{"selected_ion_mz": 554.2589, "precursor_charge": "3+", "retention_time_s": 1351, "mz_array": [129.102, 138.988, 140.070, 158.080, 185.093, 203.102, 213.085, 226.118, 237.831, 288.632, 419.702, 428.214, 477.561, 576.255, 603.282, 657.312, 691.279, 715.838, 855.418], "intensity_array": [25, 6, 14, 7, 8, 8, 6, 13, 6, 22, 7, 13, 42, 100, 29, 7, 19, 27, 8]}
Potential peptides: {"ETPQASEKVDPGSC(+57.02)R": "90%"}
Calculated mass: 1659.7522 Da; Intensity explained: 73%; Bond coverage: 4 of 14; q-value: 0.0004; Protein match: G protein-regulated inducer of neurite outgrowth 1 (GPRIN1, Q7Z2K8); Observed mass: 1659.755 Da
Peak assignments:
203.102	a2
213.085	b2-H2O
226.118	PQ internal
288.632	y5^2
477.561	y13^3
576.255	y5
603.282	y11^2
691.279	y6
715.838	y13^2

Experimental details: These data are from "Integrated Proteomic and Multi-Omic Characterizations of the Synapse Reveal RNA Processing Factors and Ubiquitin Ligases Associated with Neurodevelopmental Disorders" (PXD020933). Organisms in this study: Homo sapiens and Mus musculus. The sample: material: fetal cortex; time: third trimester; extract: postsynaptic density fraction. The digesting enzyme was trypsin. The measurements used Q Exactive as the mass spectrometer and HCD for fragmentation.